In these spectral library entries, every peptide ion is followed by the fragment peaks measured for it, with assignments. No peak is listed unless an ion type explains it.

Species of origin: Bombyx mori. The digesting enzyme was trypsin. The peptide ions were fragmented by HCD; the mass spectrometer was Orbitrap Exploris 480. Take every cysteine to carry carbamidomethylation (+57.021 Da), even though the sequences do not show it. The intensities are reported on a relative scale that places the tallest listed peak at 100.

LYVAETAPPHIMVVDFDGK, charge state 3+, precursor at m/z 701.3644
m=169.098;h=5 <int. AP>
m=171.114;h=13 <int. VA>
m=173.093;h=6 <int. TA>
m=186.125;h=6 <y2-H2O>
m=187.109;h=4 <y2-NH3>
m=201.088;h=11 <int. AE>
m=204.136;h=36 <y2>
m=235.118;h=6 <int. PH>
m=235.147;h=10 <int. YV-CO>
m=249.161;h=100 <a2>
m=263.141;h=6 <int. YV>
m=277.157;h=69 <b2>
m=300.157;h=5 <int. VAE>
m=302.137;h=13 <y3-NH3>
m=319.164;h=10 <y3>
m=334.179;h=4 <int. YVA>
m=373.173;h=4 <int. AETA>
m=376.227;h=11 <b3>
m=445.262;h=6 <int. PPHI>
m=466.233;h=15 <y4>
m=576.302;h=5 <b5>
m=580.795;h=11 <y10 2+>
m=629.322;h=8 <y11 2+>
m=675.374;h=5 <int. PPHIMV>
m=677.850;h=54 <y12 2+>
m=680.329;h=8 <y6>
m=713.367;h=4 <y13 2+>
m=779.398;h=6 <y7>
m=863.937;h=6 <y16 2+>
m=910.440;h=18 <y8>
m=913.466;h=5 <y17 2+>
m=1023.525;h=10 <y9>
m=1160.588;h=9 <y10>
m=1257.638;h=16 <y11>
m=1354.692;h=24 <y12>
Conf.: 99%

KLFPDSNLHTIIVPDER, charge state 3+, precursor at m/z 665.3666
m=175.120;h=24 <y1>
m=197.130;h=20 <int. VP>
m=213.089;h=8 <int. PD>
m=215.141;h=20 <int. TI>
m=224.177;h=8 <b2-H2O>
m=225.161;h=7 <b2-NH3>
m=242.188;h=10 <b2>
m=304.164;h=100 <y2>
m=361.262;h=6 <a3>
m=371.247;h=12 <b3-H2O>
m=389.258;h=14 <b3>
m=516.245;h=29 <y4>
m=527.250;h=8 <int. PDSNL>
m=568.303;h=9 <b10-H2O 2+>
m=577.311;h=9 <b10 2+>
m=615.315;h=19 <y5>
m=728.399;h=32 <y6>
m=794.423;h=10 <y14-H2O 2+>
m=803.422;h=21 <y14 2+>
m=841.485;h=30 <y7>
m=868.449;h=8 <y15-NH3 2+>
m=876.959;h=13 <y15 2+>
m=915.503;h=15 <b8>
m=942.539;h=42 <y8>
m=1079.594;h=21 <y9>
Conf.: 99%

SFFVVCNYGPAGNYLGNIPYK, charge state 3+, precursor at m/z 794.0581
m=207.114;h=80 <a2>
m=226.120;h=12 <int. GPA>
m=235.109;h=60 <b2>
m=243.110;h=7 <int. AGN>
m=285.159;h=12 <int. LGN>
m=310.178;h=18 <y2>
m=340.162;h=8 <int. PAGN>
m=382.179;h=51 <b3>
m=407.232;h=100 <y3>
m=438.147;h=10 <int. CNY>
m=453.254;h=9 <a4>
m=481.247;h=20 <b4>
m=520.316;h=9 <y4>
m=691.385;h=38 <y6>
m=804.469;h=34 <y7>
m=1081.568;h=9 <y9>
m=1138.595;h=15 <y10>
m=1209.631;h=7 <y11>
m=1363.708;h=13 <y13>
Conf.: 99%

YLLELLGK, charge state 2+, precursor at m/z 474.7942
m=102.056;h=1 <E immonium>
m=129.103;h=6 <y1-H2O>
m=130.087;h=2 <y1-NH3>
m=136.077;h=100 <Y immonium>
m=147.114;h=6 <y1>
m=186.125;h=3 <y2-H2O>
m=199.182;h=4 <int. LL-CO>
m=204.136;h=18 <y2>
m=215.140;h=4 <int. LE-CO>
m=227.177;h=4 <int. LL>
m=243.135;h=19 <int. LE>
m=249.161;h=49 <a2>
m=277.156;h=10 <b2>
m=317.220;h=16 <y3>
m=338.210;h=1 <int. LLE-H2O>
m=356.220;h=22 <int. LLE>
m=413.241;h=2 <int. ELLG>
m=430.305;h=11 <y4>
m=469.305;h=5 <int. LLEL>
m=541.339;h=2 <y5-H2O>
m=559.350;h=9 <y5>
m=672.434;h=30 <y6>
m=785.518;h=8 <y7>
Conf.: 99%

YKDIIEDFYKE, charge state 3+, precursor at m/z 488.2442
m=259.132;h=12 <y2-NH3>
m=275.139;h=16 <b2-NH3>
m=276.158;h=100 <y2>
m=292.168;h=92 <b2>
m=357.217;h=15 <int. KDI>
m=392.145;h=18 <int. EDF>
m=407.194;h=55 <b3>
m=439.223;h=43 <y3>
m=470.301;h=11 <int. KDII>
m=492.285;h=35 <a4>
m=520.280;h=60 <b4>
m=586.292;h=22 <y4>
m=633.367;h=15 <b5>
m=701.319;h=34 <y5>
m=812.356;h=21 <y6-H2O>
m=830.360;h=24 <y6>
Conf.: 99%

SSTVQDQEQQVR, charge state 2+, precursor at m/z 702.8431
m=147.077;h=4 <a2>
m=158.094;h=7 <y1-NH3>
m=173.130;h=23 <int. TV-CO>
m=175.120;h=62 <y1>
m=183.115;h=5 <int. TV-H2O>
m=201.124;h=9 <int. TV>
m=228.136;h=10 <int. VQ>
m=244.094;h=6 <int. QD>
m=258.110;h=70 <b3-H2O>
m=274.190;h=12 <y2>
m=276.120;h=18 <b3>
m=311.172;h=6 <int. TVQ-H2O>
m=329.181;h=6 <int. TVQ>
m=343.164;h=5 <int. VQD>
m=347.193;h=4 <a4>
m=357.179;h=22 <b4-H2O>
m=375.189;h=4 <b4>
m=402.247;h=11 <y3>
m=503.245;h=4 <b5>
m=506.746;h=6 <y8-H2O 2+>
m=507.246;h=7 <y8-NH3 2+>
m=513.283;h=5 <y4-NH3>
m=515.751;h=4 <y8 2+>
m=530.310;h=23 <y4>
m=659.349;h=24 <y5>
m=770.384;h=7 <y6-NH3>
m=787.409;h=34 <y6>
m=885.414;h=5 <y7-NH3>
m=902.439;h=75 <y7>
m=1012.489;h=8 <y8-H2O>
m=1013.477;h=37 <y8-NH3>
m=1030.500;h=100 <y8>
m=1129.561;h=17 <y9>
m=1230.613;h=7 <y10>
Conf.: 99%